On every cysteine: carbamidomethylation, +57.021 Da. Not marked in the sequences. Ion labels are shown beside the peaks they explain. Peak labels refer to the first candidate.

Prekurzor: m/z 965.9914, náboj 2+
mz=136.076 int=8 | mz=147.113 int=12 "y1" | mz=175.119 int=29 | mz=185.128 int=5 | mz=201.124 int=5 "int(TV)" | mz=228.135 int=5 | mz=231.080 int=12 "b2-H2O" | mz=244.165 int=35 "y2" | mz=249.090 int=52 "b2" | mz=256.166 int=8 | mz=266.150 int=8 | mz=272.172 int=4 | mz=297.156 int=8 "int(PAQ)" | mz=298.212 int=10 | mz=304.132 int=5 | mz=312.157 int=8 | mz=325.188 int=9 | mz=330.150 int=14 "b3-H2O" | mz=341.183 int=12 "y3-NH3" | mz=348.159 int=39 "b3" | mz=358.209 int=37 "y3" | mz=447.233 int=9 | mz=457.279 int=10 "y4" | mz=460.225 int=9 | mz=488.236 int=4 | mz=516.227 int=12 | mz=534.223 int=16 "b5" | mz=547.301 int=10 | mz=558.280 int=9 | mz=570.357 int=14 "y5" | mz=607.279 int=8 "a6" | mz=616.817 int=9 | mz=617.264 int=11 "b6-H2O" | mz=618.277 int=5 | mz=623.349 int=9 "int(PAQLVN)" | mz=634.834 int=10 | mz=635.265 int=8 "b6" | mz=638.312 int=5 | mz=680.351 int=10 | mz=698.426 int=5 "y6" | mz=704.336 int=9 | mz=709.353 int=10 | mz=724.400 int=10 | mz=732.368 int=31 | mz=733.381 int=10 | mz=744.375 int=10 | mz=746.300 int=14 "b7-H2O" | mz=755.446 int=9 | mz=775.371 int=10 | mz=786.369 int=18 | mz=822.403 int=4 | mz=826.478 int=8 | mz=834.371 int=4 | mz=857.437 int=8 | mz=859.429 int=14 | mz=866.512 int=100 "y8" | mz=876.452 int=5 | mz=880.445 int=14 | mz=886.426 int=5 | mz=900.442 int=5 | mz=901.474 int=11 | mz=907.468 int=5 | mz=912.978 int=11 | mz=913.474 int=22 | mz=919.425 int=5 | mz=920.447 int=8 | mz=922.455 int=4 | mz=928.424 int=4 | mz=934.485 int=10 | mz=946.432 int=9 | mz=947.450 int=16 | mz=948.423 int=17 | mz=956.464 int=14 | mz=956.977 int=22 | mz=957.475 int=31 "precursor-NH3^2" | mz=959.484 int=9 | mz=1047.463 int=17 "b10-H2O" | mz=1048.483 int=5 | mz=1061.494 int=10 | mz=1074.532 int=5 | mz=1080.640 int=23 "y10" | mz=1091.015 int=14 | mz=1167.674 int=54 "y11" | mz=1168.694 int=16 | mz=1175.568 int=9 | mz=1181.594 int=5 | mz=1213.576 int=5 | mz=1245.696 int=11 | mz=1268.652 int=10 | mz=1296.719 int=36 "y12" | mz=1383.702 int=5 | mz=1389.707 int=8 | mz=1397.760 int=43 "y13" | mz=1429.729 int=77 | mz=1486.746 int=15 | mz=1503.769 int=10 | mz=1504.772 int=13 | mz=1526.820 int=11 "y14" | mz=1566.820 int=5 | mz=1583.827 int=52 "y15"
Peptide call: M[Oxidation]TVGETESLTPAQLVNPK, 99%
Calculated mass: 1929.9717 Da | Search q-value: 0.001 | Residues the ladder does not order: M1-T2, L9-T10, P11-A12

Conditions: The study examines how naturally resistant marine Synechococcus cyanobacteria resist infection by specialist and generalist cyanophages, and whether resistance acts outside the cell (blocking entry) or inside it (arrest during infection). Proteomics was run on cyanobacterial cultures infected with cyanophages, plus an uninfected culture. Sample conditions: organism: Synechococcus; treatment: cyanophage infection. Digestion protease: trypsin. Fragmentation by HCD; spectra measured on Q Exactive.